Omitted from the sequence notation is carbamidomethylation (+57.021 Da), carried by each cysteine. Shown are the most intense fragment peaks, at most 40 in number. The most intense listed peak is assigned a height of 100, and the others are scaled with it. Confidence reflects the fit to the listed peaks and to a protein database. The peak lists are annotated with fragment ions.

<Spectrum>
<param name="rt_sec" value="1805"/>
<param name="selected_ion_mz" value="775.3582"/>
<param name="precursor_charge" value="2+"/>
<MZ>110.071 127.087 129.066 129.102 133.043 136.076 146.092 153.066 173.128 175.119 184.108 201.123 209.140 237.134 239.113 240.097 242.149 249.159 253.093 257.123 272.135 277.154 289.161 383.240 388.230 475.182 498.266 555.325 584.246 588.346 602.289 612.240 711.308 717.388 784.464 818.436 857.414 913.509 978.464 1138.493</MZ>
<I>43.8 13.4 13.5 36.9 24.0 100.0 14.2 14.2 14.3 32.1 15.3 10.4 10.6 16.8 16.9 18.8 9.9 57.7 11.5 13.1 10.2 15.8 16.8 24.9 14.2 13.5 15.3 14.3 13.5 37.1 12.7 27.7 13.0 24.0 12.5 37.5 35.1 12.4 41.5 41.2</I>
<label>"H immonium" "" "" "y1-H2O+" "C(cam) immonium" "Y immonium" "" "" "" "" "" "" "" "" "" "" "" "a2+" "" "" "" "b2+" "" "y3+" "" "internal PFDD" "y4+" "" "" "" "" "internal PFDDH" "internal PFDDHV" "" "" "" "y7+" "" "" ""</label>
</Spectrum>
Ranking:
  YLQQCPFDDHVK, probability 70%
Measured neutral mass: 1548.702 Da

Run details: Sample organism: Vicugna pacos. Fluids centrifuged and filtered; 20 µg protein run into 10% SDS-PAGE, Coomassie stained, lane excised, reduced, alkylated, trypsin in-gel digested, Zip-Tip C18 desalted; nanoLC (EASY-nLC 1000) on Q Exactive, data-dependent MS/MS. Sample conditions: material: follicular fluid; time: preovulatory (7-9 mm follicles). The protein sample was treated with trypsin for digestion. Fragmentation: HCD; instrument: Q Exactive.